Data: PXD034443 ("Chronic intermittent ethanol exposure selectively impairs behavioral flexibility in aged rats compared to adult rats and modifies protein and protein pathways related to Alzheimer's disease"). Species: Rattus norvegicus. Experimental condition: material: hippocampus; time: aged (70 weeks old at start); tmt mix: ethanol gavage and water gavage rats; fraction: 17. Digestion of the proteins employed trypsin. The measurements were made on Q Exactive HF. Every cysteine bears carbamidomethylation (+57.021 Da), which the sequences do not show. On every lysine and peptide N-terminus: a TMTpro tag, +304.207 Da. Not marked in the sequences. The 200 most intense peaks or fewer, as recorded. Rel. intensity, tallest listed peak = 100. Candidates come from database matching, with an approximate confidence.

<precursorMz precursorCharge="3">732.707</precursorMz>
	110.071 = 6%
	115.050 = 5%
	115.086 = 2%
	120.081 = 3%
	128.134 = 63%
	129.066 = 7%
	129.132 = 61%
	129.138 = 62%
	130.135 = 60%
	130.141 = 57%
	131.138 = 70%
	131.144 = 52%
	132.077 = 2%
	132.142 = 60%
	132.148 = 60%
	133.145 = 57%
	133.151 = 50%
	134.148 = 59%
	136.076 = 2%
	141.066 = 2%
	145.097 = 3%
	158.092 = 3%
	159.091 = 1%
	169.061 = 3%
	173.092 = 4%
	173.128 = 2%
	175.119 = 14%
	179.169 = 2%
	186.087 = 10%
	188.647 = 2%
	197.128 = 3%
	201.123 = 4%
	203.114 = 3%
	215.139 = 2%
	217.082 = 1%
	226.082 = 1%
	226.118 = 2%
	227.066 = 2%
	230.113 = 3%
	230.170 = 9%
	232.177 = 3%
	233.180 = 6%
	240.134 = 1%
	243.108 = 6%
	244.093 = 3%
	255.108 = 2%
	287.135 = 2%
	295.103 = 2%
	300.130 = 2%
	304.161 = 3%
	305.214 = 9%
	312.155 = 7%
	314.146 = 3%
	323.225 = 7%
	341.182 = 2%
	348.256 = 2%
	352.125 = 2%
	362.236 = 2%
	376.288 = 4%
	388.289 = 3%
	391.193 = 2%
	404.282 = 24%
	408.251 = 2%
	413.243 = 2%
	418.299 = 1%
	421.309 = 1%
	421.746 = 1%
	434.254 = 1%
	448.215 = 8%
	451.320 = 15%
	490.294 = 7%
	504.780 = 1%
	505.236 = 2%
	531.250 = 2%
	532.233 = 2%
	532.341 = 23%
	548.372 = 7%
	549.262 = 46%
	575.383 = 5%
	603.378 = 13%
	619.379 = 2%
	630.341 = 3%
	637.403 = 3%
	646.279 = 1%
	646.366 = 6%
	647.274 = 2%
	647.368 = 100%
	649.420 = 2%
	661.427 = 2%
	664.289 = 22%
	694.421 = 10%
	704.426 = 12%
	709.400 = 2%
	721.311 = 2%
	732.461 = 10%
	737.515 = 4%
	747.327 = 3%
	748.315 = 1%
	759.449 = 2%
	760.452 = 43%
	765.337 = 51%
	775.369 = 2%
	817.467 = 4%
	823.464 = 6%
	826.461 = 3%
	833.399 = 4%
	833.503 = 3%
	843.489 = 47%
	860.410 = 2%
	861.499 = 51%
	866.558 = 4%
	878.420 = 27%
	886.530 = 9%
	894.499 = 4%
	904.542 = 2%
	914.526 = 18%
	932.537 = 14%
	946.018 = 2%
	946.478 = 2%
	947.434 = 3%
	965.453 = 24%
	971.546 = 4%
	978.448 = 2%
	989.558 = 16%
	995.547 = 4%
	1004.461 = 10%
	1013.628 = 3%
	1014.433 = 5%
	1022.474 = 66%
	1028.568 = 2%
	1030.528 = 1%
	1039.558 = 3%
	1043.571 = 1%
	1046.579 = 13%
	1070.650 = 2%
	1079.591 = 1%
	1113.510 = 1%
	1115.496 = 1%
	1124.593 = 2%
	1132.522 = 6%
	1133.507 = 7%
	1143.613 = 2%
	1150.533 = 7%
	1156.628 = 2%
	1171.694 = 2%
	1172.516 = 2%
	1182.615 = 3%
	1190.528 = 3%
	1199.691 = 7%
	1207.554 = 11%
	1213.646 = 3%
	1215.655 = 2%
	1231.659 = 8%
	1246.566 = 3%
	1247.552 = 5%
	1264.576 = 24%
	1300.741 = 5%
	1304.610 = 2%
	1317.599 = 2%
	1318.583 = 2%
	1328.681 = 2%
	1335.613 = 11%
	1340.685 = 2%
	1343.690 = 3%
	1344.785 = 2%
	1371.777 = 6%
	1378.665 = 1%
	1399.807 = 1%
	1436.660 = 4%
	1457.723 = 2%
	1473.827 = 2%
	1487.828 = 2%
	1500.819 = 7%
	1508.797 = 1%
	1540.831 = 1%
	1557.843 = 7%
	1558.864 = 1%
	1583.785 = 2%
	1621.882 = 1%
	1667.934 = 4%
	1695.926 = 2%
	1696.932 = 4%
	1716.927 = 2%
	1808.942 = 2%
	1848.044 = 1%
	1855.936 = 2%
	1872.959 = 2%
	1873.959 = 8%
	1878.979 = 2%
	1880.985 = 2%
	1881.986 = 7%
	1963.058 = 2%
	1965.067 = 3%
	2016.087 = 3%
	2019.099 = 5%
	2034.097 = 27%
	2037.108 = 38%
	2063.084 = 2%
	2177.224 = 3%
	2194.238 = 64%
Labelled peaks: y1 at 175.12 | y2 at 304.16 | y3 at 391.19 | y4 at 448.22 | y5 at 549.26 | y6 at 664.29 | y7 at 765.34 | y8 at 878.42 | y9 at 965.45 | y10 at 1022.47 | y11 at 1150.53 | y12 at 1207.55 | y13 at 1264.58 | y14 at 1335.61 | y15 at 1436.66 | y16^2+ at 775.37 | b1 at 404.28 | b2 at 532.34 | b3 at 647.37 | b4 at 760.45 | b5 at 861.50 | b6 at 932.54 | b7 at 989.56 | b8 at 1046.58 | b10 at 1231.66 | y1-NH3 at 158.09 | y2-NH3 at 287.14 | y5-H2O at 531.25 | y5-NH3 at 532.23 | y6-H2O at 646.28 | y7-H2O at 747.33 | y7-NH3 at 748.32 | y8-H2O at 860.41 | y9-H2O at 947.43 | y10-H2O at 1004.46 | y11-H2O at 1132.52 | y11-NH3 at 1133.51 | y12-NH3 at 1190.53 | y13-H2O at 1246.57 | y13-NH3 at 1247.55 | y14-H2O at 1317.60 | y14-NH3 at 1318.58 | b3-NH3 at 630.34 | b5-H2O at 843.49 | b6-H2O at 914.53 | b7-H2O at 971.55 | b8-H2O at 1028.57 | b9-H2O at 1156.63 | b10-H2O at 1213.65 | a1 at 376.29 | a3 at 619.38 | a4 at 732.46 | a5 at 833.50 | a6 at 904.54 | GG internal at 115.05 | AG internal at 129.07 | TA-CO internal at 145.10 | TA internal at 173.09 | SL-CO internal at 173.13 | GQ internal at 186.09 | LT-H2O internal at 197.13 | SL internal at 201.12 | LT internal at 215.14 | TD internal at 217.08 | TAG internal at 230.11 | GGQ internal at 243.11 | QD internal at 244.09 | GGQG internal at 300.13 | AGGQ internal at 314.15 | cleaved tag at 305.21 | reporter at 128.13 | reporter at 129.13 | reporter at 129.14 | reporter at 130.14 | reporter at 130.14 | reporter at 131.14 | reporter at 131.14 | reporter at 132.14 | reporter at 132.15 | reporter at 133.15 | reporter at 133.15 | reporter at 134.15
ID: VQDLTAGGQGSLTDTGSER
Est. probability: 99%
Alternative assignments: none
Chemical formula: C83[13C]7H151N25[15N]2O36
Explained intensity: 75%
From protein: Taxilin alpha (Txlna, B2GV14)
Order not shown by the fragments: none
Further peaks fit a co-eluting peptide: KEFGETAEGWK, 3+, precursor 732.08. Ions: y1 at 451.32 | y2 at 637.40 | y3 at 694.42 | y4 at 823.46 | b2 at 866.56 | y5 at 894.50 | y6 at 995.55 | b3 at 1013.63 | b4 at 1070.65 | y7 at 1124.59 | b5 at 1199.69 | b6 at 1300.74 | y9 at 1328.68 | b7 at 1371.78 | y10 at 1457.72 | b8 at 1500.82 | b9 at 1557.84